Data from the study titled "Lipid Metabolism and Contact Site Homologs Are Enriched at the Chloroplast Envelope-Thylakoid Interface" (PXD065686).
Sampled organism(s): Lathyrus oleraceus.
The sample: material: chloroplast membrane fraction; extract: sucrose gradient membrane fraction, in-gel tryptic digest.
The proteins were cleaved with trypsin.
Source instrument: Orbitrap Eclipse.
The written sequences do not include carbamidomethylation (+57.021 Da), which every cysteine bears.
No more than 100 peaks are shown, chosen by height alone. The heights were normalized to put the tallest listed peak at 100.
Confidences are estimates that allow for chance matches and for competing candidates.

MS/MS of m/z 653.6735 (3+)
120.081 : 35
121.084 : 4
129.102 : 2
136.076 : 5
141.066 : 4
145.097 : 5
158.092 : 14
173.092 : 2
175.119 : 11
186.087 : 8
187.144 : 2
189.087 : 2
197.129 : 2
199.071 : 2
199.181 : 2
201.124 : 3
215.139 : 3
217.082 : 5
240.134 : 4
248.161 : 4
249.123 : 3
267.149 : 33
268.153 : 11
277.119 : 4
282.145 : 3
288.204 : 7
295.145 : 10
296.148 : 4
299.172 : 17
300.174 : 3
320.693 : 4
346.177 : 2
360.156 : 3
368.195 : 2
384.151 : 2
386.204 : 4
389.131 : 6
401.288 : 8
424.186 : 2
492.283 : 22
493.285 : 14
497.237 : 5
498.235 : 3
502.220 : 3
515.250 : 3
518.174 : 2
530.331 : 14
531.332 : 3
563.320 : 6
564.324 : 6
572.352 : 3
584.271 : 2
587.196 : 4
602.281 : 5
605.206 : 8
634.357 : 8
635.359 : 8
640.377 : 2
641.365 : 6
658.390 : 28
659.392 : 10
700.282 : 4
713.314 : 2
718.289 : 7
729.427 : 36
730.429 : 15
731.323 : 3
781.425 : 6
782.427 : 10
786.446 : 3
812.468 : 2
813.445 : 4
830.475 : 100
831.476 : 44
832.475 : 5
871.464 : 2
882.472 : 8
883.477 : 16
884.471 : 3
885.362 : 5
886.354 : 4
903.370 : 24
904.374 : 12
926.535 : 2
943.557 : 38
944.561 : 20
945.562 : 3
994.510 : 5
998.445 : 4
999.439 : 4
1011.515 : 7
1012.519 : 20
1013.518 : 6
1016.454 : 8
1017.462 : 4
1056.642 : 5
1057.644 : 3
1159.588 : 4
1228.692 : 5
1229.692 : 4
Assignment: NALSESEGDIITAQELLR
Confidence: 0.99
Next best: n/a
PTMs: none; Elemental formula: C82H139N23O32; Error: +1.5 ppm; Share of listed intensity explained: 62%; Backbone bonds with an ion: 15 of 17; Organism: Pisum sativum; Observed mass: 1957.999 Da
Peaks accounted for:
* 830.475 = y7
* 831.476 = y7 isotope
* 943.557 = y8
* 729.427 = y6
* 658.390 = y5
* 903.370 = b9
* 944.561 = y8 isotope
* 299.172 = b3
* 730.429 = y6 isotope
* 530.331 = y4
* 158.092 = a2
* 904.374 = b9 isotope
* 175.119 = y1
* 659.392 = y5 isotope
* 186.087 = b2
* 1016.454 = b10
* 401.288 = y3
* 288.204 = y2
* 641.365 = y5-17
* 389.131 = internal SEGD
* 885.362 = b9-18
* 497.237 = b5-18
* 145.097 = internal TA-28
* 217.082 = internal SE
* 1056.642 = y9
* 1228.692 = y11
* 832.475 = y7 2nd isotope
* 602.281 = b6
* 1229.692 = y11 isotope
* 1017.462 = b10 isotope
* 998.445 = b10-18
* 386.204 = b4
* 813.445 = y7-17
* 320.693 = y5-18(2+)
* 531.332 = y4 isotope
* 201.124 = internal LS
* 515.250 = b5
* 1057.644 = y9 isotope
* 731.323 = b7
* 945.562 = y8 2nd isotope
* 300.174 = b3 isotope
* 215.139 = internal IT
* 282.145 = b3-17
* 173.092 = internal TA
* 189.087 = internal SE-28
* 584.271 = b6-18
* 812.468 = y7-18
* 368.195 = b4-18
* 187.144 = internal IT-28
* 199.071 = internal SE-18
* 926.535 = y8-17
* 713.314 = b7-18
* 640.377 = y5-18
* 197.129 = internal IT-18
Probable co-eluting peptide: FFETFAAPFTK (2+), giving y2 248.161, b2 295.145, b3 424.186, y4 492.283, y5 563.320, y6 634.357, y7 781.425, y8 882.472, y9 1011.515